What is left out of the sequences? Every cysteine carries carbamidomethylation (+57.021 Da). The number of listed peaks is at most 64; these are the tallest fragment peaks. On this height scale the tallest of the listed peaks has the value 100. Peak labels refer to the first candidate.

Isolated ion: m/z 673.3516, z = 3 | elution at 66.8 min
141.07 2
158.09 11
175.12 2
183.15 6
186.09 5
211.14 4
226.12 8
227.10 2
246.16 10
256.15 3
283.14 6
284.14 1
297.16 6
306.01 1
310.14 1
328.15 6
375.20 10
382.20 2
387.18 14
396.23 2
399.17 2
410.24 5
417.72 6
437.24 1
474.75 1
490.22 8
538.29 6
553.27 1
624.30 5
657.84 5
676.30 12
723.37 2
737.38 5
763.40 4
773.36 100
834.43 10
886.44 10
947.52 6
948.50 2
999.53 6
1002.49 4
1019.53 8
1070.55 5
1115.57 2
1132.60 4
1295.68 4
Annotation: [(175.12, "y1"), (246.16, "y2"), (375.20, "y3"), (490.22, "y4"), (676.30, "y5"), (773.36, "y6"), (387.18, "y6²⁺"), (886.44, "y7"), (999.53, "y8"), (1070.55, "y9"), (1295.68, "y11"), (186.09, "b2"), (283.14, "b3"), (396.23, "b4"), (723.37, "b7"), (1019.53, "b10"), (1132.60, "b11"), (1002.49, "b10-NH3"), (1115.57, "b11-NH3"), (158.09, "a2"), (183.15, "internal PL-CO"), (211.14, "internal PL"), (226.12, "internal PQ"), (227.10, "internal PE"), (256.15, "internal PW-CO"), (284.14, "internal PW"), (297.16, "internal PQA"), (310.14, "internal PET-H2O"), (328.15, "internal PET"), (399.17, "internal PWD"), (410.24, "internal PQAL"), (437.24, "internal PLPE"), (538.29, "internal PLPET"), (553.27, "internal PETPQ"), (624.30, "internal PETPQA")]
Plausible peptides:
1) NAPLPETPQALIPWDEAR [99%]
Calculated mass: 2017.0269 Da | Share of listed intensity explained: 87% | Protein: PepF, oligoendopeptidase F (pepF, Q57A02) | Order taken from the database: N1-A2, P5-T7, P8-Q9

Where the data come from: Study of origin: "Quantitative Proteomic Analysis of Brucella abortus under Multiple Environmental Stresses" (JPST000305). Sample organism: Brucella abortus. Proteins were cut into peptides with trypsin. The peptides were measured on Q Exactive.